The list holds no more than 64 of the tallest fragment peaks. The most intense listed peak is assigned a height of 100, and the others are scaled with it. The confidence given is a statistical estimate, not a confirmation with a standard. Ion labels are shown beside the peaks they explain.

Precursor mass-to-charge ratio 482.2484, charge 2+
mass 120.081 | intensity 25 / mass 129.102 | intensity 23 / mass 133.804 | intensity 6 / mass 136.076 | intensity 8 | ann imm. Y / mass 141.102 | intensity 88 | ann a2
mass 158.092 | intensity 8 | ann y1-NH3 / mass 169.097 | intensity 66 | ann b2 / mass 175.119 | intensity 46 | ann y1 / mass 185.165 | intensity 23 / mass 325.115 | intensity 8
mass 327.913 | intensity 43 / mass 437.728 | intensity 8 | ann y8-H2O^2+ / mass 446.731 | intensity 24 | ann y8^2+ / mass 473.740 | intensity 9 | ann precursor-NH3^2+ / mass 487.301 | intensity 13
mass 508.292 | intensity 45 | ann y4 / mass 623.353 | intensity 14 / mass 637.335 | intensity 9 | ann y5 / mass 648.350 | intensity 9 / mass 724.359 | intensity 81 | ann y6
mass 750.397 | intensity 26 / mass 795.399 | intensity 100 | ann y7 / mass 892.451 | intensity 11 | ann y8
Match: APASEGYLR (0.99)
Mods: none
Calculated mass: 962.4821 Da
Error: +0.1 ppm
Bonds covered: 6 of 8
Protein match: F17A17.37 protein (ATHA2-1, Q9SFB1)
Organism: Arabidopsis thaliana
Measured neutral mass: 962.482 Da
Peptide ends: one end was not made by the enzyme
Order not fixed by the main ion series: G6-L8

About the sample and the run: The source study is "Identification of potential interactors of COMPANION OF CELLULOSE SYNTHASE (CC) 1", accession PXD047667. The sample was taken from Arabidopsis thaliana. 10-day liquid-grown seedlings; microsomal fraction, GFP-Trap agarose immunoprecipitation, on-bead trypsin digestion, C18 desalting; LC-MS/MS on Q Exactive HF. Recorded for this sample: material: seedlings; time: 10 days growth; medium: liquid half-strength Murashige and Skoog with 1% sucrose; extract: microsomal fraction, anti-GFP immunoprecipitation. Proteolysis: trypsin. Data were collected with HCD fragmentation on Q Exactive HF.